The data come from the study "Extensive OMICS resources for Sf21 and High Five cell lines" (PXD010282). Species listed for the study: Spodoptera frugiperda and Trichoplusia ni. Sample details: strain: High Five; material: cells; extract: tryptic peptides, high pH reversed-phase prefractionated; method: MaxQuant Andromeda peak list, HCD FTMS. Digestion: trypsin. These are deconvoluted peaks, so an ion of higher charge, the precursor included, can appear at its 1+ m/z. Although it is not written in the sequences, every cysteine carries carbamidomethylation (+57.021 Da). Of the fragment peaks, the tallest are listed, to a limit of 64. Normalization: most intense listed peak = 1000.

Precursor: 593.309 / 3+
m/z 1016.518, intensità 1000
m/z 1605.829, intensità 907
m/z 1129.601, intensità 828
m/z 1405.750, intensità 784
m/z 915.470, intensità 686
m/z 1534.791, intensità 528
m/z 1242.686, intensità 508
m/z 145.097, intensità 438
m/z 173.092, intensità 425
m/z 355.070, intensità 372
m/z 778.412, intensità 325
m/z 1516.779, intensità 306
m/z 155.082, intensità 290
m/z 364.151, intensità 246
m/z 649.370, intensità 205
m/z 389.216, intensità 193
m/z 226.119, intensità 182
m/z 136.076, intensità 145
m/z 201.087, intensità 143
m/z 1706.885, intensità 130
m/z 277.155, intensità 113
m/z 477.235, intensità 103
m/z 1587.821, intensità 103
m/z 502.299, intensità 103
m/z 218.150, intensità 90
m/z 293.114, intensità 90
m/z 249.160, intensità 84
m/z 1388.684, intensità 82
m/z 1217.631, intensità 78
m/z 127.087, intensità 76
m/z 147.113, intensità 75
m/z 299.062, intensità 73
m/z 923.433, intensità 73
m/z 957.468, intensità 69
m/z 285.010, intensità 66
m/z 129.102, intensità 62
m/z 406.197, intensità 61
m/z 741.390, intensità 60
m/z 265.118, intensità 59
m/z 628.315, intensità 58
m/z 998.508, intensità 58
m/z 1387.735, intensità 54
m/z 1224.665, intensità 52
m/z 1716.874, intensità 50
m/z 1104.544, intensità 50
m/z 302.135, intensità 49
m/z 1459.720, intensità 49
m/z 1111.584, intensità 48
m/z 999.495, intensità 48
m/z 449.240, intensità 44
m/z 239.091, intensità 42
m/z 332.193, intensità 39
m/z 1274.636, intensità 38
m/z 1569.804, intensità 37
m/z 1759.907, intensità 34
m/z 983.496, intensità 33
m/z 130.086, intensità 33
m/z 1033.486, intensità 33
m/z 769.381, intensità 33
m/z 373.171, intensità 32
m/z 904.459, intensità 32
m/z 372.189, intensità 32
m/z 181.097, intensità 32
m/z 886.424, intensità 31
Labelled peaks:
| m/z | ion |
|---|---|
| 147.113 | y1 |
| 218.150 | y2 |
| 332.193 | y3 |
| 389.216 | y4 |
| 502.299 | y5 |
| 649.370 | y6 |
| 778.412 | y7 |
| 915.470 | y8 |
| 1016.518 | y9 |
| 1129.601 | y10 |
| 1242.686 | y11 |
| 1405.750 | y12 |
| 1534.791 | y13 |
| 1605.829 | y14 |
| 1706.885 | y15 |
| 173.092 | b2 |
| 373.171 | b4 |
| 129.102 | y1-H2O |
| 130.086 | y1-NH3 |
| 372.189 | y4-NH3 |
| 998.508 | y9-H2O |
| 999.495 | y9-NH3 |
| 1111.584 | y10-H2O |
| 1224.665 | y11-H2O |
| 1387.735 | y12-H2O |
| 1516.779 | y13-H2O |
| 1587.821 | y14-H2O |
| 155.082 | b2-H2O |
| 226.119 | b3-H2O |
| 145.097 | a2 |
| 201.087 | internal-AE |
| 249.160 | internal-YL-CO |
| 265.118 | internal-EY-CO |
| 277.155 | internal-YL |
| 293.114 | internal-EY |
| 302.135 | internal-TAE |
| 364.151 | internal-AEY |
| 406.197 | internal-EYL |
| 477.235 | internal-AEYL |
| 136.076 | imm. Y |
Matches:
1. ATAEYLLTHEFIGNAK [99%]
Bond coverage: 15 of 15
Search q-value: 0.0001
Precursor neutral mass: 1776.905 Da
Residues the ladder does not order: none